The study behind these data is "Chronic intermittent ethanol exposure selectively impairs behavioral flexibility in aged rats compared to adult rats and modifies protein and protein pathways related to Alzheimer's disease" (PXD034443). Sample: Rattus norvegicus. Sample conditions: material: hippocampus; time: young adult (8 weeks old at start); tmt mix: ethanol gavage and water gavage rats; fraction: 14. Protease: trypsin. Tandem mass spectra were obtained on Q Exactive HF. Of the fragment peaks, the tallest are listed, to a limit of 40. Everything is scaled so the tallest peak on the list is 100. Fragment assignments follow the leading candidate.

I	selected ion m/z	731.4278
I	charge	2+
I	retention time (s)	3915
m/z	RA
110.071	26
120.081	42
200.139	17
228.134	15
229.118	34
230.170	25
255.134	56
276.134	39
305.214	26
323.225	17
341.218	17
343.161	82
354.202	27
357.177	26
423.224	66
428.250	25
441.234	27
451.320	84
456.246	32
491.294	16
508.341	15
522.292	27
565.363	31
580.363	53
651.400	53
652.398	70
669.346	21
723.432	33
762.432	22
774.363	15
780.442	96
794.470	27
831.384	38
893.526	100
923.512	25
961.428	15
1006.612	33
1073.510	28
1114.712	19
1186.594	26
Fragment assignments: 200.139 -> NL-CO internal, 228.134 -> NL internal, 229.118 -> b2, 305.214 -> intact tag, 341.218 -> NLL internal, 343.161 -> b3, 357.177 -> ENL internal, 428.250 -> a4, 451.320 -> y1, 456.246 -> b4, 580.363 -> y2, 651.400 -> y3, 762.432 -> y4-H2O, 780.442 -> y4, 893.526 -> y5, 1006.612 -> y6
Ranking: {"VENLLLEAEK(+304.21)": 0.99}
PTMs: a TMTpro tag on K10
Elemental formula: C59[13C]7H113N13[15N]2O21
Monoisotopic mass: 1460.8411 Da
Bonds covered: 8 of 9
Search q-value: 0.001
Protein: Rho-associated protein kinase 2 (Rock2, Q62868)
Position in protein: 750-759
Protein's organism: Rattus norvegicus